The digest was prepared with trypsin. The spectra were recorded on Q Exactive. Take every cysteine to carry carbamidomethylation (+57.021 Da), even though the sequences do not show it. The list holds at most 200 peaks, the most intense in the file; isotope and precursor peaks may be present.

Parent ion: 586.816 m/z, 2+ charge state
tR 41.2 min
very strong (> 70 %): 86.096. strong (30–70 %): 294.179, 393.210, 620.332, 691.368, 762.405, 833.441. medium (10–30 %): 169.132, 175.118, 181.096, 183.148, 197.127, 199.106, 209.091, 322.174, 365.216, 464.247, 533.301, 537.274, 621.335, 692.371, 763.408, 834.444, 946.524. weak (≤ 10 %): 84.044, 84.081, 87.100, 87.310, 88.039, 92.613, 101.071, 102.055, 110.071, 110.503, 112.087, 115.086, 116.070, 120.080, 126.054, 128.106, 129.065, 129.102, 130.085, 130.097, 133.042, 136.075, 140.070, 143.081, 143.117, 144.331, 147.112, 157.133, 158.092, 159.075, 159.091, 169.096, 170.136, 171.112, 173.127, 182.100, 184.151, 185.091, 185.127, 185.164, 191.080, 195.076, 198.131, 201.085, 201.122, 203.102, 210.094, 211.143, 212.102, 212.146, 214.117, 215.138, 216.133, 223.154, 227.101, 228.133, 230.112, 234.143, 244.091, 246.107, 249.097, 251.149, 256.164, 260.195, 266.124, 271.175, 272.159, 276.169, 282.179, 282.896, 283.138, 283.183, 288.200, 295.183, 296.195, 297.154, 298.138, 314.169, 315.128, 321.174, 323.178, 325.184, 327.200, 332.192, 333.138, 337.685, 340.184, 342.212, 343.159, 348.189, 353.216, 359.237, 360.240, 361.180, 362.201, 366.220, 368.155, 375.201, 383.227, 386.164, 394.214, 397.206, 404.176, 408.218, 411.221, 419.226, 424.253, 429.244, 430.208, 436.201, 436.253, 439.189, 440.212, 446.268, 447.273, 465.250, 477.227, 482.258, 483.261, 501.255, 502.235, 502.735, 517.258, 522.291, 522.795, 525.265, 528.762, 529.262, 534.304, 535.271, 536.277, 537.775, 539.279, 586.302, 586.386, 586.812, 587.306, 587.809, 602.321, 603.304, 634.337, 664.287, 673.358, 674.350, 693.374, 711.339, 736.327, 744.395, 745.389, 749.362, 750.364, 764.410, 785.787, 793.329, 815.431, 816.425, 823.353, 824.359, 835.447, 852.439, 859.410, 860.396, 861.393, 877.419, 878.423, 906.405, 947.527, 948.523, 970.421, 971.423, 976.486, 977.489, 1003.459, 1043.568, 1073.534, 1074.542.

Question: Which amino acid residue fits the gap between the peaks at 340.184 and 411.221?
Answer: Observed 71.037, residue mass 71.037, matched to alanine (A).

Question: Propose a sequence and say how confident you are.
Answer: EPIAAASSSALR
Estimated confidence: very strong, 99%

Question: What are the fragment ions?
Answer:
84.044 Imm-E-H2O
86.096 Imm-L/I
87.100 Imm-L/I 13C
102.055 a1
112.087 Imm-R-NH3
115.086 internal AA-CO
143.081 internal AA
157.133 internal IA-CO
158.092 y1-NH3
159.075 internal AS
175.118 y1
183.148 internal PI-CO
184.151 internal PI-CO 13C
185.127 internal IA
199.106 a2
209.091 b2-H2O
210.094 b2-H2O 13C
211.143 internal PI
212.102 internal AAS-H2O
212.146 internal PI 13C
214.117 internal AAA
227.101 b2
230.112 internal AAS
246.107 internal ASS
256.164 internal IAA
271.175 y2-NH3
272.159 internal SAL
282.179 internal PIA
283.183 internal PIA 13C
288.200 y2
322.174 b3-H2O
323.178 b3-H2O 13C
327.200 internal IAAA
333.138 internal ASSS
340.184 b3
342.212 y3-NH3
353.216 internal PIAA
359.237 y3
360.240 y3 13C
383.227 a4
393.210 b4-H2O
394.214 b4-H2O 13C
408.218 y9-H2O++
411.221 b4
424.253 internal PIAAA
429.244 y4-NH3
446.268 y4
447.273 y4 13C
464.247 b5-H2O
465.250 b5-H2O 13C
482.258 b5
483.261 b5 13C
522.291 y11++
522.795 y11++ 13C
533.301 y5
534.304 y5 13C
586.812 parent++
602.321 y6-H2O
603.304 y6-NH3
620.332 y6
621.335 y6 13C
673.358 y7-H2O
691.368 y7
692.371 y7 13C
693.374 y7 13C2
744.395 y8-H2O
762.405 y8
763.408 y8 13C
764.410 y8 13C2
815.431 y9-H2O
833.441 y9
834.444 y9 13C
835.447 y9 13C2
946.524 y10
947.527 y10 13C
948.523 y10 13C2
1043.568 y11

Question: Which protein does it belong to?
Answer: Serotransferrin (Tf, F2YLA1), residues 330 to 341 (other genes whose proteins hold it: 1).

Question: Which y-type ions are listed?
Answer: y1, y2, y3, y4, y5, y6, y7, y8, y9, y10 and y11.